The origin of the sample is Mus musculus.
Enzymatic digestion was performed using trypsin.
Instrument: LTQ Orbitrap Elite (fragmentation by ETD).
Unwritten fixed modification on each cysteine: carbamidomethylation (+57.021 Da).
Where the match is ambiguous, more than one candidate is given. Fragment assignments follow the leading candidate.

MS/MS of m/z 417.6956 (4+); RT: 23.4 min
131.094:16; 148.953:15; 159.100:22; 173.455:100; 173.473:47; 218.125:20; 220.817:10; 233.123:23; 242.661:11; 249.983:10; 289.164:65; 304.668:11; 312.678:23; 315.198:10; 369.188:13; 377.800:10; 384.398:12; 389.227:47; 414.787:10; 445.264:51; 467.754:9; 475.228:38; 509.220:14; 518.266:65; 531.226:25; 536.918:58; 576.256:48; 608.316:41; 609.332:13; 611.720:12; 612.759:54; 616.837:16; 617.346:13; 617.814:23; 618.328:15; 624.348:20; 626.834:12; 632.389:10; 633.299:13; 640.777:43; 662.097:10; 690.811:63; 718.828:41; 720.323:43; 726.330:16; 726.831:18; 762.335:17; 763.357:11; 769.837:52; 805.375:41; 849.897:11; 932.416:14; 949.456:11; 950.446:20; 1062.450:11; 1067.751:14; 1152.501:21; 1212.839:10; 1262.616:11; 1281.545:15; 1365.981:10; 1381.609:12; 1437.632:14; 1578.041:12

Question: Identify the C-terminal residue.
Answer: Lysine, i.e. K.

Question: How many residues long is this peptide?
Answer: It contains 14 residues.

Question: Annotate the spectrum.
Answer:
624.348  y5
131.094  z1 +K
218.125  z2 +S
289.164  z3 +A
445.264  z4 +R
608.316  z5 +Y
304.668  z5²⁺
369.188  z6²⁺ +E
949.456  z8 +DP
475.228  z8²⁺
576.256  z10²⁺ +DS
640.777  z11²⁺ +E
718.828  z12²⁺ +R
762.335  z13²⁺ +S
233.123  c2 +QS
389.227  c3 +R
518.266  c4 +E
633.299  c5 +D
720.323  c6 +S
932.416  c8 +DP
531.226  c9²⁺ +E
612.759  c10²⁺ +Y
690.811  c11²⁺ +R
726.330  c12²⁺ +A
769.837  c13²⁺ +S
609.332  z5+H
726.831  c12²⁺ M+1

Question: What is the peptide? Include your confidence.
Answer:
1. QSREDSDPEYRASK [99%]

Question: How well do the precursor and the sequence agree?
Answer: The theoretical value, m/z 417.6959, yields a relative error of -0.8 ppm.

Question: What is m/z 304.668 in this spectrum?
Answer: m/z 304.668 represents z5²⁺, namely the last 5 residues (YRASK), charge 2+.

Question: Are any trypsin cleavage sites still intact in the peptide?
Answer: Cleavage was missed after R3 and R11, for a total of 2.